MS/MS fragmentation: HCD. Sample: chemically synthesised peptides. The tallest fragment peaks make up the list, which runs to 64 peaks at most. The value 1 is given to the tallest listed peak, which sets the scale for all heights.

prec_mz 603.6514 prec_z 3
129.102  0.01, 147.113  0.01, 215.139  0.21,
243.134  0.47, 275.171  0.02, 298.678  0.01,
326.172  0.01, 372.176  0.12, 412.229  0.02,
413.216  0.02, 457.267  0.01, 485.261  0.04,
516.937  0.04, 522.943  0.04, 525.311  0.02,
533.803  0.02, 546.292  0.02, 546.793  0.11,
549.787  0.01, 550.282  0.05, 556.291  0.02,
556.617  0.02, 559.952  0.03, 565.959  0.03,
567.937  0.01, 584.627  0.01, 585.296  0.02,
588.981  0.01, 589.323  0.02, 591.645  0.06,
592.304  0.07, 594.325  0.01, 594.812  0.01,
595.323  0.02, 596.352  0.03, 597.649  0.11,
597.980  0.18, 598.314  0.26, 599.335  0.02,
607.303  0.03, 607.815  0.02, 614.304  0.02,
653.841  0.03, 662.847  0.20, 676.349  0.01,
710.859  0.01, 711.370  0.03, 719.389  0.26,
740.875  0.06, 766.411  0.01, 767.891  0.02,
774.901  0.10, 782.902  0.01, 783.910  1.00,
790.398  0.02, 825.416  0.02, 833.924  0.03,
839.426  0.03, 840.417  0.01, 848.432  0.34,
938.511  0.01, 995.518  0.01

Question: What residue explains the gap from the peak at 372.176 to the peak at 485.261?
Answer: Delta = 113.085; match: leucine or isoleucine (L/I) (residue mass 113.084).

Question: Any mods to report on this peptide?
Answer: No.

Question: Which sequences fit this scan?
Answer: IEELEEKLNDALHQK [secure]

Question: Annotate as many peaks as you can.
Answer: 129.102 [y1-H2O], 147.113 [y1], 215.139 [a2], 243.134 [b2], 275.171 [y2], 298.678 [y5++], 372.176 [b3], 412.229 [y3], 413.216 [y7++], 457.267 [a4], 485.261 [b4], 522.943 [y13+++], 525.311 [y4], 533.803 [y9++], 549.787 [b9++], 565.959 [y14+++], 589.323 [y10-H2O++], 596.352 [y5], 597.649 [p-H2O+++], 597.980 [p-NH3+++], 598.314 [p-NH3+++ isotope], 607.303 [b10++], 614.304 [b5], 653.841 [y11-H2O++], 662.847 [y11++], 711.370 [y6], 719.389 [y12++], 767.891 [b13++], 774.901 [y13-H2O++], 783.910 [y13++], 825.416 [y7], 839.426 [y14-H2O++], 848.432 [y14++], 938.511 [y8]